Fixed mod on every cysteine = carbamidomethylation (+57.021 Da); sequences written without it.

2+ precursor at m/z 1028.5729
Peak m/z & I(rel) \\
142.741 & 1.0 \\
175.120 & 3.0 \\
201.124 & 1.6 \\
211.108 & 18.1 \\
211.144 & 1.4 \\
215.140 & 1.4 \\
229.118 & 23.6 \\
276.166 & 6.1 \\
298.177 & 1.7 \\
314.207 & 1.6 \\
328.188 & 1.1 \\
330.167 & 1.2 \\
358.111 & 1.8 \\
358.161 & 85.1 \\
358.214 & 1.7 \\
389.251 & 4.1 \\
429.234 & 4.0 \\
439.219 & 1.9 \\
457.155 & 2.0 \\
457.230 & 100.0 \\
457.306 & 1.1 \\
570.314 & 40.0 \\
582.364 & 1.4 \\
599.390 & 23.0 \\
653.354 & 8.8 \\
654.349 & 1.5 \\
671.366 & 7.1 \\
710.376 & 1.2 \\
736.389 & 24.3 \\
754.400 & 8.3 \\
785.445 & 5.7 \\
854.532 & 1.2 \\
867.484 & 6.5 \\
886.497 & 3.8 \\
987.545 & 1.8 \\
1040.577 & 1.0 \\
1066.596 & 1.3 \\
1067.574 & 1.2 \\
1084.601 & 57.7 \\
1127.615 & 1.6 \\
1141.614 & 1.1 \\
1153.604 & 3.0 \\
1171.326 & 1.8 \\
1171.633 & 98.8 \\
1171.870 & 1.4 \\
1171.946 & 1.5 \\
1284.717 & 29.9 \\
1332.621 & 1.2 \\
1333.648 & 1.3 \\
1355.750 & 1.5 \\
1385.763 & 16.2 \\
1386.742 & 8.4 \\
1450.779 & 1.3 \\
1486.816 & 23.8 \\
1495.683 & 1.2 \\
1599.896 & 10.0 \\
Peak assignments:
175.120  y1 +R
276.166  y2 +T
389.251  y3 +I
599.390  y5 +PI
785.445  y7 +GE
886.497  y8 +T
987.545  y9 +T
1084.601  y10 +P
1171.633  y11 +S
1284.717  y12 +I
1385.763  y13 +T
1486.816  y14 +T
1599.896  y15 +I
229.118  b2 +(+42.01)-SV
358.161  b3 +E
457.230  b4 +V
570.314  b5 +I
671.366  b6 +T
582.364  y5-NH3
1066.596  y10-H2O
1067.574  y10-NH3
211.108  b2-H2O
439.219  b4-H2O
653.354  b6-H2O
754.400  b7-H2O
867.484  b8-H2O
201.124  a2
330.167  a3
429.234  a4
211.144  int. PI
215.140  int. IT
298.177  int. ISP
314.207  int. VIT
328.188  int. VEV
Top candidate: (+42.01)-SVEVITTISPTTGEPIITR - 0.99
Calculated mass: 2055.1100 Da
Error: +10.4 ppm
Share of listed intensity explained: 91%
Bond coverage: 15 of 18
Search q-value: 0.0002
From protein: aldehyde dehydrogenase (NAD(+)) (SMACR_03754, A0A8S8ZIJ7)
Species: Sordaria macrospora
Precursor neutral mass: 2055.131 Da
Order taken from the database: S1-V2, G13-E14, P15-I16

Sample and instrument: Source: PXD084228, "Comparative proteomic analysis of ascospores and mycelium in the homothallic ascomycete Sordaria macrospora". The sample derives from Sordaria macrospora. Conditions of this sample: genotype: wild type; medium: SWG medium. The proteins had been digested by trypsin. Fragmentation: HCD; instrument: Q Exactive HF.